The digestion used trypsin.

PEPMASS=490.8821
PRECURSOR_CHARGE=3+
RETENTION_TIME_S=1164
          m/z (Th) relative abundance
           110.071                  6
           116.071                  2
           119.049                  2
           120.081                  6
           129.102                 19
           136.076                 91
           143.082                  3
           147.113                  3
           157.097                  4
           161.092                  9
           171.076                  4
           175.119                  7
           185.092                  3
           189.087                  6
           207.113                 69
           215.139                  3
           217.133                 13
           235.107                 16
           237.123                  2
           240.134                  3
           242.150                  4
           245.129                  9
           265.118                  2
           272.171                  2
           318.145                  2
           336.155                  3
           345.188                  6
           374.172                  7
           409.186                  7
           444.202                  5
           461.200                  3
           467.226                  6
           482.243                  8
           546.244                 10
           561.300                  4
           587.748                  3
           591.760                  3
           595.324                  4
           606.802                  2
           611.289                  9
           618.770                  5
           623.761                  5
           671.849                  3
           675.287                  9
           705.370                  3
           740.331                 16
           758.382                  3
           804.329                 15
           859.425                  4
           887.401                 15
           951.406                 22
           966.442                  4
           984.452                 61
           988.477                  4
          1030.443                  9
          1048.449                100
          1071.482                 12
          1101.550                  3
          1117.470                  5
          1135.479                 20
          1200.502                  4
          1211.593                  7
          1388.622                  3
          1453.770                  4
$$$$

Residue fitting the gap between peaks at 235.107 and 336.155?
Here the gap is 101.048, a match for threonine (T) with its residue mass of 101.048.

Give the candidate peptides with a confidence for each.
- AYTSPFEEHSM(+15.99)R	0.99

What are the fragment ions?
110.071 (Imm-H); 120.081 (Imm-F); 136.076 (Imm-Y); 157.097 (int SP-CO); 161.092 (int TS-CO); 171.076 (int TS-H2O); 175.119 (y1); 185.092 (int SP); 189.087 (int TS); 207.113 (a2); 217.133 (int PF-CO); 235.107 (b2); 237.123 (int YT-CO); 245.129 (int PF); 265.118 (int YT); 318.145 (b3-H2O); 336.155 (b3); 345.188 (y3-CH4SO); 374.172 (int PFE); 409.186 (y3); 461.200 (int SPFE); 482.243 (y4-CH4SO); 546.244 (y4); 611.289 (y5-CH4SO); 618.770 (y10 2+); 675.287 (y5); 740.331 (y6-CH4SO); 804.329 (y6); 887.401 (y7-CH4SO); 984.452 (y8-CH4SO); 1030.443 (y8-H2O); 1048.449 (y8); 1071.482 (y9-CH4SO); 1117.470 (y9-H2O); 1135.479 (y9)

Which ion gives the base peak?
You are looking at y8 at m/z 1048.449, which corresponds to the last 8 residues (PFEEHSMR), charge 1+.

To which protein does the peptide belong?
CENP-V/GFA domain-containing protein (SMACR_02294, A0A8S8ZJ60), residues 78 to 89.

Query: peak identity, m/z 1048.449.
Ion: y8. m/z: 1048.449. Corresponds to the last 8 residues (PFEEHSMR), charge 1+.